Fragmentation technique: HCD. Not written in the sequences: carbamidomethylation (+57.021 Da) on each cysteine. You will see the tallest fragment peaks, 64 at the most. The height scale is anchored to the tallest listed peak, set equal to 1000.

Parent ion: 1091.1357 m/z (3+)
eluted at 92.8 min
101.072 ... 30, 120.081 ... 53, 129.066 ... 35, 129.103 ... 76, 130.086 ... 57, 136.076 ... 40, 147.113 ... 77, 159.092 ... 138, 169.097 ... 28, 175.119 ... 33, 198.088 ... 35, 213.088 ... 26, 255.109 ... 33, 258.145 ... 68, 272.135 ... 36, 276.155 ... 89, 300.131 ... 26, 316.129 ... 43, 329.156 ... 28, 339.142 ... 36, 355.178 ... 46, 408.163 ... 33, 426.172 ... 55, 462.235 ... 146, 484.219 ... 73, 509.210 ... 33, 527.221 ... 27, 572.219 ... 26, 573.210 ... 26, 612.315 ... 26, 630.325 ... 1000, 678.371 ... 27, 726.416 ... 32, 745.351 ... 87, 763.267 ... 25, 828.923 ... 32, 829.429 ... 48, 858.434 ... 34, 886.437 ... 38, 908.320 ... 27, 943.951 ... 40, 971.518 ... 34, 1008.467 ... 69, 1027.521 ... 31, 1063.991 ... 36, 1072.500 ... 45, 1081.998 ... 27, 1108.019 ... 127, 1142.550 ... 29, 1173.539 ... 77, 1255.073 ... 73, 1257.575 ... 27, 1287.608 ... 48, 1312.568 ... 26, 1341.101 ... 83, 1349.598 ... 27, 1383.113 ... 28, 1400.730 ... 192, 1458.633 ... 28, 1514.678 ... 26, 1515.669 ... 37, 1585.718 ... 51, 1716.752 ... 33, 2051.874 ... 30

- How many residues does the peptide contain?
  30 residues in total.

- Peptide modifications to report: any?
  Yes. The peptide carries the following: oxidation on M8.

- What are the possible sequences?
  {"GAGGGGSM(+15.99)GDYMAQEDDWDRDLLLDPAWEK": 0.99}

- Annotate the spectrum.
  {"630.325": "y5", "462.235": "y3", "159.092": "W immonium", "1108.019": "y18++", "276.155": "y2", "745.351": "y6", "1341.101": "y22++", "147.113": "y1", "1173.539": "y19++", "129.103": "y1-H2O", "1255.073": "y20++", "484.219": "int PAWE", "1008.467": "y16++", "258.145": "y2-H2O", "130.086": "y1-NH3", "426.172": "b7-H2O", "829.429": "y13++ isotope", "355.178": "int PAW", "1072.500": "y17++", "316.129": "int WE", "136.076": "Y immonium", "943.951": "y15++", "886.437": "y14++", "339.142": "b6-H2O", "1063.991": "y17-NH3++", "272.135": "a5", "129.066": "b2", "858.434": "y7", "971.518": "y8", "828.923": "y13++", "101.072": "a2", "169.097": "int PA", "678.371": "y11++", "908.320": "b11-H2O", "527.221": "b8-CH4SO", "612.315": "y5-H2O", "213.088": "int DP", "300.131": "b5", "573.210": "b8-H2O", "763.267": "b10"}

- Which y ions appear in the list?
  y1, y2, y3, y5, y6, y7, y8, y11, y13, y14, y15, y16, y17, y18, y19, y20 and y22.

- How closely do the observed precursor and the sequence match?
  The calculated m/z equals 1091.1363; accordingly, the error equals -0.5 ppm.

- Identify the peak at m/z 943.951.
  The peak at m/z 943.951 is y15++: the last 15 residues (DDWDRDLLLDPAWEK), charge 2+.